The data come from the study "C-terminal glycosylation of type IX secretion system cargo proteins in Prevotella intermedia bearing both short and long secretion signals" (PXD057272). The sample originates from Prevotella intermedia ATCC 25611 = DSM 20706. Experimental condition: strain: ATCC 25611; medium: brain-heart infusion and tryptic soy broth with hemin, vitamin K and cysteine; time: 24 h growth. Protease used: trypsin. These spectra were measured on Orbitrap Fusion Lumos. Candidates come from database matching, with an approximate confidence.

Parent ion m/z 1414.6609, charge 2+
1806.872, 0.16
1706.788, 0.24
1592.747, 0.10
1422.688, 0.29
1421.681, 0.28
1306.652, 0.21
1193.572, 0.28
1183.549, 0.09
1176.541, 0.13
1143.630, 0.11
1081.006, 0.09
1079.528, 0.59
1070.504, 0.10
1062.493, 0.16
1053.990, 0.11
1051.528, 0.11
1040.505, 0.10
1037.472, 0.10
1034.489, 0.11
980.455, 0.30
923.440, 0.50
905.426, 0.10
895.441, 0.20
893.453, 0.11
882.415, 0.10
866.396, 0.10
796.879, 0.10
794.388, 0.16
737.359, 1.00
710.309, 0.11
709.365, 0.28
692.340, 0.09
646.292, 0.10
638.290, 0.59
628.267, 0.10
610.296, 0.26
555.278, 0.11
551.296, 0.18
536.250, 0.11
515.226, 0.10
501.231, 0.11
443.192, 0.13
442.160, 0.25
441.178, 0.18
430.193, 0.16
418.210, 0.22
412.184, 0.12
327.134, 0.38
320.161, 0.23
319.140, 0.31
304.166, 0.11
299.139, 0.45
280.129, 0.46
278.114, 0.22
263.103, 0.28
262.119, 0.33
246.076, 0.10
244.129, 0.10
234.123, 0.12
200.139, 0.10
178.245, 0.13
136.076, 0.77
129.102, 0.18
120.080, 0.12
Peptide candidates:
- ADKDAHVWGVNLDGNNVNFGVYYNF (secure)
PTMs: none
Formula: C129H178N34O39
Error: +2.9 ppm
Intensity explained: 77%
Precursor neutral mass: 2827.307 Da
Peak annotations: 120.08 is imm. F, 136.08 is imm. Y, 244.13 is int. DK, 262.12 is y2-H2O, 263.10 is y2-NH3, 278.11 is int. YN, 280.13 is y2, 299.14 is int. YY-CO, 304.17 is int. FGV, 319.14 is int. NFG, 320.16 is int. GVY, 327.13 is int. YY, 412.18 is b4-H2O, 418.21 is int. VNFG, 430.19 is b4, 441.18 is int. YYN, 443.19 is y3, 501.23 is b5, 610.30 is a6, 638.29 is b6, 709.37 is a7, 737.36 is b7, 796.88 is b15 2+, 895.44 is a8, 905.43 is b8-H2O, 923.44 is b8, 980.46 is b9, 1051.53 is a10, 1053.99 is b20-NH3 2+, 1062.49 is b20 2+, 1079.53 is b10, 1176.54 is b11-NH3, 1193.57 is b11, 1306.65 is b12, 1421.68 is b13, 1422.69 is b13 iso1, 1592.75 is b15, 1706.79 is b16